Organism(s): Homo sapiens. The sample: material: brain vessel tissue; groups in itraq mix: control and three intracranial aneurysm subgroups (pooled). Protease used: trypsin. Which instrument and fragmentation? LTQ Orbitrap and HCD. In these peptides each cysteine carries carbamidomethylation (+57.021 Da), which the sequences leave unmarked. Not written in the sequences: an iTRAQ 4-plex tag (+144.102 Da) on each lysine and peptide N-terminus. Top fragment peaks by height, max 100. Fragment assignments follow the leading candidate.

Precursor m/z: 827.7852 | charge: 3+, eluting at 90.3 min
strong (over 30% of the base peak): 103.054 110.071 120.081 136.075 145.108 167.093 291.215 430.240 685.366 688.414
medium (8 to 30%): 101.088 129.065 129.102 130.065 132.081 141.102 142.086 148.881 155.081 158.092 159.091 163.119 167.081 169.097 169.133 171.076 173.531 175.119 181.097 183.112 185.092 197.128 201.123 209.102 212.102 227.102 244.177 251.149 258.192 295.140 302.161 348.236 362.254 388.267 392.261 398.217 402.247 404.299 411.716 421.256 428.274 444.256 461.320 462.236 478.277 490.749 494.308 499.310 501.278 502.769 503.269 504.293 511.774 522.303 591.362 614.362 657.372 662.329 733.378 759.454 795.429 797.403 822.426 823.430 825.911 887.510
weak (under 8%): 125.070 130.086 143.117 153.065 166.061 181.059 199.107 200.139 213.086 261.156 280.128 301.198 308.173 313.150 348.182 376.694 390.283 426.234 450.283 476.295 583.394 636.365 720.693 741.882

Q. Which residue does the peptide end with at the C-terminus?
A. Arginine (R).

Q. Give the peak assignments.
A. 175.119 y1 | 421.256 y3 | 591.362 y5 | 688.414 y6 | 759.454 y7 | 887.510 y8 | 444.256 y8++ | 258.192 b1 | 522.303 b3 | 685.366 b4 | 822.426 b5 | 411.716 b5++ | 511.774 b7++ | 158.092 y1-NH3 | 504.293 b3-H2O | 502.769 b7-H2O++ | 494.308 a3 | 657.372 a4 | 295.140 PTN-H2O internal | 313.150 PTN internal | 426.234 PTNI internal | 110.071 Imm-H | 120.081 Imm-F | 136.075 Imm-Y | 145.108 intact tag

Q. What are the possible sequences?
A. ITYYHLSFPTNIQAPAVVFR
Assignment confidence: secure

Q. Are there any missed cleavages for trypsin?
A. None present.

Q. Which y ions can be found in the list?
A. y1, y3, y5, y6, y7 and y8.

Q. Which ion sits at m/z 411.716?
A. The peak at m/z 411.716 is assigned to b5++, which represents the first 5 residues (ITYYH), charge 2+.